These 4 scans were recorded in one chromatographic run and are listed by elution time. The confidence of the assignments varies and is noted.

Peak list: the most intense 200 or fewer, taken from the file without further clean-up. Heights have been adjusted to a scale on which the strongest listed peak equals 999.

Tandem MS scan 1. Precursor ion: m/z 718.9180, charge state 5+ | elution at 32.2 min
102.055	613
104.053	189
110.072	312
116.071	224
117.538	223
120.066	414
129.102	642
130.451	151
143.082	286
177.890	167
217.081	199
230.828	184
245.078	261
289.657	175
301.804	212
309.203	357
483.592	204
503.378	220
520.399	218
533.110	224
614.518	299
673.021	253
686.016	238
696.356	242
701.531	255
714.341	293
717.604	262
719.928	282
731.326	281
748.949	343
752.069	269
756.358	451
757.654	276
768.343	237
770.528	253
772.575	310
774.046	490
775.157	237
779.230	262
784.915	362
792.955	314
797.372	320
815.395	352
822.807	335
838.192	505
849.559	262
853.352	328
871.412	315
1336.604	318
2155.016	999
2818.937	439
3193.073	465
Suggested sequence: unknown
Neutral mass: 3589.554 Da

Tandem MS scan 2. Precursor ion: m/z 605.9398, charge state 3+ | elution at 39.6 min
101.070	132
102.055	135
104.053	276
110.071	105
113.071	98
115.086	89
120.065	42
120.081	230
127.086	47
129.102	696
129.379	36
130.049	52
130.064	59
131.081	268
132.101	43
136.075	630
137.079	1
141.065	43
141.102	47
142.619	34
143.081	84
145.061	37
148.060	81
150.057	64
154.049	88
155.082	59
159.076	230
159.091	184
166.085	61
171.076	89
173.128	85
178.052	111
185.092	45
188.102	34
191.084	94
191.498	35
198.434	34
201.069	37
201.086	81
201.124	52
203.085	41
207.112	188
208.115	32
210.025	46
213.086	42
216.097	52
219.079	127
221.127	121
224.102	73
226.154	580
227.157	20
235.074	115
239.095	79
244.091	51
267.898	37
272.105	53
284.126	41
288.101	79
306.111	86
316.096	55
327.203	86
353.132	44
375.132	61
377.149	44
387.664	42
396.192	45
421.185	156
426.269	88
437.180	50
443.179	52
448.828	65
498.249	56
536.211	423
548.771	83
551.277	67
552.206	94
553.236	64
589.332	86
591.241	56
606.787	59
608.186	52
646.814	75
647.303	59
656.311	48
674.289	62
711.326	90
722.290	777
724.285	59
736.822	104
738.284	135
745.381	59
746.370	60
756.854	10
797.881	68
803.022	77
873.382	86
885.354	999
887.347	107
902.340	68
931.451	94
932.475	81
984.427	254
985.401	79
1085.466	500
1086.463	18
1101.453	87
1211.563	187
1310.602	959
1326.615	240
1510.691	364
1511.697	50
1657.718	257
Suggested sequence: ASM[+15.9949]AEPKTVYWDRDM 0.99
Error: +0.4 ppm | Intensity explained: 59% | Neutral mass: 1814.798 Da
Ion assignments: 150.057 y1, 421.185 y3, 536.211 y4, 722.290 y5, 885.354 y6, 443.179 y6^2+, 984.427 y7, 1085.466 y8, 1310.602 y10, 1510.691 y12, 1657.718 y13, 159.076 b2, 306.111 b3, 377.149 b4, 931.451 b9, 353.132 y5-NH3^2+, 647.303 y10-NH3^2+, 711.326 y11-H2O^2+, 141.065 b2-H2O, 288.101 b3-H2O, 131.081 a2, 173.128 int TV-CO, 191.084 int M[+15.9949]A-CO, 201.086 int AE, 201.124 int TV, 219.079 int M[+15.9949]A, 226.154 int PK, 235.074 int SM[+15.9949], 327.203 int PKT, 426.269 int PKTV, 589.332 int PKTVY, 102.055 E immonium, 104.053 M immonium, 136.075 Y immonium, 159.091 W immonium, 137.079 Y immonium isotope, 227.157 int PK isotope, 1086.463 y8 isotope, 1511.697 y12 isotope

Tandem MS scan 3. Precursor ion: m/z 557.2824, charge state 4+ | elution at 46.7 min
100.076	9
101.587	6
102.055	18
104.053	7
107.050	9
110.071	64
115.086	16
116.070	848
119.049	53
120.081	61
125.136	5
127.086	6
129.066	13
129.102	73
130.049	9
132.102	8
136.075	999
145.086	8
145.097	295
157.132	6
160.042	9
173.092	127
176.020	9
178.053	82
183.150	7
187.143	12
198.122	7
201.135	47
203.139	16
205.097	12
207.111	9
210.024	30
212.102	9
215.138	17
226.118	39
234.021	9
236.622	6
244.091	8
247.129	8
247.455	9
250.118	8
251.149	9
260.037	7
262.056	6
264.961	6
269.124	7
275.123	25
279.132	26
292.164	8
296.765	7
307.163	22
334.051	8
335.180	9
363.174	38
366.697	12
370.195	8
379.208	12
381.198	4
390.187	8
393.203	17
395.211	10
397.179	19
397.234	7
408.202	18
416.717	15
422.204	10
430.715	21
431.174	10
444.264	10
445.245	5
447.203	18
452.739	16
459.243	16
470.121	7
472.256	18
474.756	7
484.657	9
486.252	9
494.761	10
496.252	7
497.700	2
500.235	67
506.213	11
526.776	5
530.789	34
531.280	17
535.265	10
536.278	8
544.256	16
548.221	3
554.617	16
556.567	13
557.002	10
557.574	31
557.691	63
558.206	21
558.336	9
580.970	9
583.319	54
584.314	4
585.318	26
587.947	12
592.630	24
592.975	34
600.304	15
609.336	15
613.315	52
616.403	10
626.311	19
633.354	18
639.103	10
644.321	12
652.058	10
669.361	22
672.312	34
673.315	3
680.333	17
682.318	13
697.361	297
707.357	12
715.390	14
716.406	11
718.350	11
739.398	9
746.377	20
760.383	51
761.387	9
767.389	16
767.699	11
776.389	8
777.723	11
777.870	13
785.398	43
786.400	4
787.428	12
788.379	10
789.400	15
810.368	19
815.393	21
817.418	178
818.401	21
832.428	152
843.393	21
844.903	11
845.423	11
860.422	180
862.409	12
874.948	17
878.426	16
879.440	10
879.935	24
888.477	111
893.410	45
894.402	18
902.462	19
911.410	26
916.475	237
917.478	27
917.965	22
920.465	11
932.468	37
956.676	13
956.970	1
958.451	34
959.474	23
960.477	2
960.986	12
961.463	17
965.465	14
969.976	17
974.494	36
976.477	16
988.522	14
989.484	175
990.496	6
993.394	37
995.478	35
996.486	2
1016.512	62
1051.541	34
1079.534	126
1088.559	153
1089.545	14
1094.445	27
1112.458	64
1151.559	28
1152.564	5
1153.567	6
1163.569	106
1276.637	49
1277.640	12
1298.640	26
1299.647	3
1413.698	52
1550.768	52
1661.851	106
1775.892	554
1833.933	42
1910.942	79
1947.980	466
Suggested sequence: TAPQHHLFGVYPSRLENYP 0.99
Error: -0.6 ppm | Intensity explained: 53% | Neutral mass: 2225.100 Da
Ion assignments: 116.070 y1, 279.132 y2, 878.426 y7, 173.092 b2, 535.265 b5, 672.312 b6, 785.398 b7, 393.203 b7^2+, 932.468 b8, 989.484 b9, 1088.559 b10, 626.311 b11^2+, 718.350 b13^2+, 531.280 b14^3+, 1833.933 b16, 1947.980 b17, 974.494 b17^2+, 860.422 y7-H2O, 430.715 y7-H2O^2+, 958.451 y8-NH3, 1276.637 y11-H2O, 969.976 y16-H2O^2+, 767.389 b7-H2O, 486.252 b9-H2O^2+, 536.278 b10-NH3^2+, 965.465 b17-H2O^2+, 145.097 a2, 644.321 a6, 198.122 int PQ-CO, 205.097 int FG, 226.118 int PQ, 244.091 int EN, 247.129 int HH-CO, 251.149 int HL, 275.123 int HH, 363.174 int PQH, 500.235 int PQHH, 583.319 int PSRLE, 613.315 int PQHHL, 697.361 int PSRLEN, 760.383 int PQHHLF, 102.055 E immonium, 110.071 H immonium, 120.081 F immonium, 136.075 Y immonium, 673.315 b6 isotope, 761.387 int PQHHLF isotope, 786.400 b7 isotope, 990.496 b9 isotope, 1277.640 y11-H2O isotope

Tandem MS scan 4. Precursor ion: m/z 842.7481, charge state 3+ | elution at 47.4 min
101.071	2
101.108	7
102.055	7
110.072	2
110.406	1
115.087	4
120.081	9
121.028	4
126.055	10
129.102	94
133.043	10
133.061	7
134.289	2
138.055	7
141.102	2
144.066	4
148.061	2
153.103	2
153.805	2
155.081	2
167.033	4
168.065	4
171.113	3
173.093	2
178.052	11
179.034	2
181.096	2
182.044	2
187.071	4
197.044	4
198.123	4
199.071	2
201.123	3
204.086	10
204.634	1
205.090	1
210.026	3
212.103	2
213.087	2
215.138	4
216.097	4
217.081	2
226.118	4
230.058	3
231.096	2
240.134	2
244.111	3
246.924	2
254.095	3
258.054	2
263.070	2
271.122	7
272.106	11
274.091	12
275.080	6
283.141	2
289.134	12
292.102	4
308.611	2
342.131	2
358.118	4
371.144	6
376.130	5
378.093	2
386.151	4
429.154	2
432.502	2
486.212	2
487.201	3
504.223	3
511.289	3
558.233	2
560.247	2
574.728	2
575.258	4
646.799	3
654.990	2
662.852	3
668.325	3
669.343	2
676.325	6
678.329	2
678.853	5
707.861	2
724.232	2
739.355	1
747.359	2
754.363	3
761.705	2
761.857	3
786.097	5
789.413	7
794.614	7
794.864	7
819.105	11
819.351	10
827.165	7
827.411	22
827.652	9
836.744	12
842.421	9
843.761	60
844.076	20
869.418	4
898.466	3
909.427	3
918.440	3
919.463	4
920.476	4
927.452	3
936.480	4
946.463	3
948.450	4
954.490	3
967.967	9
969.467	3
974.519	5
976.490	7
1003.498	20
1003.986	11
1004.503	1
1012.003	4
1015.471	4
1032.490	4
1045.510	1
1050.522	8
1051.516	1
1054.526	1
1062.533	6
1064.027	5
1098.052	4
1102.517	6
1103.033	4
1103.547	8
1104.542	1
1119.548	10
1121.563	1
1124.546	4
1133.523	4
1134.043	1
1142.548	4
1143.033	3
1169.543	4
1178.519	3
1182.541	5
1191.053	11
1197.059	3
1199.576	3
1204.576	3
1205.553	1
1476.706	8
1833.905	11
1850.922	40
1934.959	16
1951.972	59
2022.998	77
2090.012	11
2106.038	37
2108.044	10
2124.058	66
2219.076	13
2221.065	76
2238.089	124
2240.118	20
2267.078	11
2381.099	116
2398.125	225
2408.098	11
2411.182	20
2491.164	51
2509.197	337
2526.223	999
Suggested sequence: KC[+57.0215]NTATC[+57.0215]ATQRLANFLVRSSNN 0.90
Error: -0.1 ppm | Intensity explained: 66% | Neutral mass: 2525.222 Da
Ion assignments: 133.061 y1, 676.325 y6, 789.413 y7, 936.480 y8, 1050.522 y9, 1121.563 y10, 1951.972 y17, 976.490 y17^2+, 2022.998 y18, 1012.003 y18^2+, 2124.058 y19, 1062.533 y19^2+, 2238.089 y20, 1119.548 y20^2+, 2398.125 y21, 1199.576 y21^2+, 289.134 b2, 504.223 b4, 575.258 b5, 646.799 b11^2+, 1476.706 b13, 869.418 b15^2+, 1850.922 b16, 2106.038 b18, 560.247 y5-NH3, 919.463 y8-NH3, 1103.547 y10-H2O, 1934.959 y17-NH3, 967.967 y17-NH3^2+, 1003.498 y18-NH3^2+, 2221.065 y20-NH3, 2381.099 y21-NH3, 1191.053 y21-NH3^2+, 271.122 b2-H2O, 272.106 b2-NH3, 386.151 b3-NH3, 486.212 b4-H2O, 487.201 b4-NH3, 558.233 b5-NH3, 1833.905 b16-NH3, 101.108 a1, 836.744 precursor-H2O^3+, 2526.223 precursor, 358.118 int C[+57.0215]NT-H2O, 376.130 int C[+57.0215]NT, 101.071 Q immonium, 120.081 F immonium, 133.043 C(cam) immonium, 1051.516 y9 isotope, 1104.542 y10-H2O isotope

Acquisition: The study's record names Homo sapiens and Mus musculus. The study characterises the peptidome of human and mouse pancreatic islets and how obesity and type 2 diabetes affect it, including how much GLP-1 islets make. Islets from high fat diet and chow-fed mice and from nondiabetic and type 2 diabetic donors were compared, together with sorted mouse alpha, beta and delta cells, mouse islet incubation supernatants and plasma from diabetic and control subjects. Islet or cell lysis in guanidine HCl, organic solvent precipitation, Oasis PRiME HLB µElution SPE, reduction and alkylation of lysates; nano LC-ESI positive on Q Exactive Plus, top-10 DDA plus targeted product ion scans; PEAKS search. Note that the peptides were measured with no protease digestion.